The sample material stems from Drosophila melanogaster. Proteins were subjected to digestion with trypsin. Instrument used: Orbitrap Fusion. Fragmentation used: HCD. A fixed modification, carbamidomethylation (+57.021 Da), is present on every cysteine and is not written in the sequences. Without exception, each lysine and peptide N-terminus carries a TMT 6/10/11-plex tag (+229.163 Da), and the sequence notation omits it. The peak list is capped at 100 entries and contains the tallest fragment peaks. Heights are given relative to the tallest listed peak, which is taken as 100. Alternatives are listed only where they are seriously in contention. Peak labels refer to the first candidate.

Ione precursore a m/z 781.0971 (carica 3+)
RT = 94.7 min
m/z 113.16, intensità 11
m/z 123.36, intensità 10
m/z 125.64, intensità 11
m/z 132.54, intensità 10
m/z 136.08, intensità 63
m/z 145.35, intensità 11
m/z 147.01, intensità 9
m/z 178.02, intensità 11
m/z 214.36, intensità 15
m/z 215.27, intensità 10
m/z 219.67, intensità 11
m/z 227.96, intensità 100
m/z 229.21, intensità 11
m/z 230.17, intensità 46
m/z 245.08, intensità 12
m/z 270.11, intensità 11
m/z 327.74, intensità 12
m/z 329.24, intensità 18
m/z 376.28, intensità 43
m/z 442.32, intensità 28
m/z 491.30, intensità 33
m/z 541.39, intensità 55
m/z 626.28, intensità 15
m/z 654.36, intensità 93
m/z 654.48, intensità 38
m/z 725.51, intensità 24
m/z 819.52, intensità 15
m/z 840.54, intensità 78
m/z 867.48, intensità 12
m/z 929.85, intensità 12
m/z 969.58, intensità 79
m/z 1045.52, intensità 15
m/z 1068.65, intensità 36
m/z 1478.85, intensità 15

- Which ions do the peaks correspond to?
  376.28	y1 +K
491.30	y2 +D
654.36	y3 +Y
867.48	y5 +NV
329.24	b1 +V
442.32	b2 +L
541.39	b3 +V
654.48	b4 +L
725.51	b5 +A
840.54	b6 +D
969.58	b7 +E
1068.65	b8 +V
245.08	internal-DE
136.08	imm Y
230.17	tag ion

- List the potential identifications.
  VLVLADEVYQDNVYDK
How sure: 99%

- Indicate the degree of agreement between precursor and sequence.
  The calculated m/z is 781.0946, so the error is +3.2 ppm.

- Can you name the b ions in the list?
  b1, b2, b3, b4, b5, b6, b7 and b8.